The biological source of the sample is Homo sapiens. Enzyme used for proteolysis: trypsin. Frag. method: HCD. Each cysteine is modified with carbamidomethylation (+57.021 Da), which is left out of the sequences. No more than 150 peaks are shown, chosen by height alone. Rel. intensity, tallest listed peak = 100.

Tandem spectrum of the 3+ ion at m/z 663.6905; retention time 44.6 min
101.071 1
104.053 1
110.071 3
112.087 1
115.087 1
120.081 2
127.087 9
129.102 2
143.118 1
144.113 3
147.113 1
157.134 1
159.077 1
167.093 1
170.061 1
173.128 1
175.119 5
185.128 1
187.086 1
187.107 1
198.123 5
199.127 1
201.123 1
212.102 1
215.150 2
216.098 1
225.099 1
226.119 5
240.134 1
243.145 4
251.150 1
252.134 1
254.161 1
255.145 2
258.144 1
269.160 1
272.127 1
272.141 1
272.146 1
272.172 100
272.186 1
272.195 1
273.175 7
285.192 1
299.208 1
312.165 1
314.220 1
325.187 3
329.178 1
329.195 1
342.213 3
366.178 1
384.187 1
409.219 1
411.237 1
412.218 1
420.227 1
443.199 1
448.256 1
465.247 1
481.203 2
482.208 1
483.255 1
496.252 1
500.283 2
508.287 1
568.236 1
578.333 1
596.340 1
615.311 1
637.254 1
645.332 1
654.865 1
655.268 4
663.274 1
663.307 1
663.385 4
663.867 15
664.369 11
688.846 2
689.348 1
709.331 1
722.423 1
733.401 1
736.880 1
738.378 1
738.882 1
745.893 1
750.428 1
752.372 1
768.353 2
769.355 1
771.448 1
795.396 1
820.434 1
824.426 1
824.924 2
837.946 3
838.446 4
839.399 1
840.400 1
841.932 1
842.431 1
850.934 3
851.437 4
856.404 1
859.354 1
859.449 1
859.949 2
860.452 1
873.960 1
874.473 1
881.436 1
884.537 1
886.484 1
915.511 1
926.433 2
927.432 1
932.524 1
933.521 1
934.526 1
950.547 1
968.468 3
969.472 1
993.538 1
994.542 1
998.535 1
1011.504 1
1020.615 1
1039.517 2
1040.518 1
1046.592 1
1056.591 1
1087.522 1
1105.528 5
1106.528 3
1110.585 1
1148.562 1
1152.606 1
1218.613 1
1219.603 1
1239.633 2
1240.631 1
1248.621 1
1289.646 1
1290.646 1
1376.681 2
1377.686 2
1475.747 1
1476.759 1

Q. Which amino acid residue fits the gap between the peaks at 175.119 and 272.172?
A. Observed difference: 97.053. Matching residue: proline (P). Residue mass: 97.053.

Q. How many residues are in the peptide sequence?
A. It contains 18 residues.

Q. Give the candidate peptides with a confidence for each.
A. [Carbamyl]-KAVSAIHSLLSSHDLDPR [0.99]

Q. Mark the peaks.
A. 110.071 -> imm H | 112.087 -> imm R-NH3 | 144.113 -> a1+ | 157.134 -> internal AI-CO | 159.077 -> internal SA | 173.128 -> internal SL-CO | 175.119 -> y1+ | 185.128 -> internal AI | 187.107 -> internal VS | 201.123 -> internal SL | 215.150 -> a2+ | 225.099 -> internal HS | 226.119 -> b2-NH3+ | 240.134 -> internal AVS-H2O | 243.145 -> b2+ | 251.150 -> internal IH | 254.161 -> y2-H2O+ | 255.145 -> y2-NH3+ | 258.144 -> internal AVS | 272.172 -> y2+ | 273.175 -> y2+ 13C | 314.220 -> a3+ | 325.187 -> b3-NH3+ | 342.213 -> b3+ | 366.178 -> internal HDL | 409.219 -> internal SAIH | 411.237 -> b4-H2O+ | 412.218 -> b4-NH3+ | 481.203 -> internal HDLD | 482.208 -> internal HDLD 13C | 483.255 -> b5-NH3+ | 500.283 -> b5+ | 596.340 -> b6-NH3+ | 615.311 -> y5+ | 688.846 -> y12++ | 689.348 -> y12++ 13C | 733.401 -> b7-NH3+ | 736.880 -> b14-NH3++ | 750.428 -> b7+ | 752.372 -> y6+ | 820.434 -> b8-NH3+ | 824.426 -> y15++ | 824.924 -> y15++ 13C | 839.399 -> y7+ | 840.400 -> y7+ 13C | 850.934 -> b16-NH3++ | 851.437 -> b16-NH3++ 13C | 859.449 -> b16++ | 859.949 -> b16++ 13C | 860.452 -> b16++ 13C2 | 873.960 -> y16++ | 926.433 -> y8+ | 927.432 -> y8+ 13C | 932.524 -> b9-H2O+ | 933.521 -> b9-NH3+ | 934.526 -> b9-NH3+ 13C | 950.547 -> b9+ | 1039.517 -> y9+ | 1040.518 -> y9+ 13C | 1046.592 -> b10-NH3+ | 1152.606 -> y10+ | 1239.633 -> y11+ | 1240.631 -> y11+ 13C | 1376.681 -> y12+ | 1377.686 -> y12+ 13C

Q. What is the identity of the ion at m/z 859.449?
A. Peak at m/z 859.449, assigned b16++: the first 16 residues (KAVSAIHSLLSSHDLD), charge 2+.

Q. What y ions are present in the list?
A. y1, y2, y5, y6, y7, y8, y9, y10, y11, y12, y15 and y16.

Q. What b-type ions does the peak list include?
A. b2, b3, b5, b7, b9 and b16.

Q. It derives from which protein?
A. Dedicator of cytokinesis protein 8 (DOCK8, Q8NF50), residues 1184 to 1201.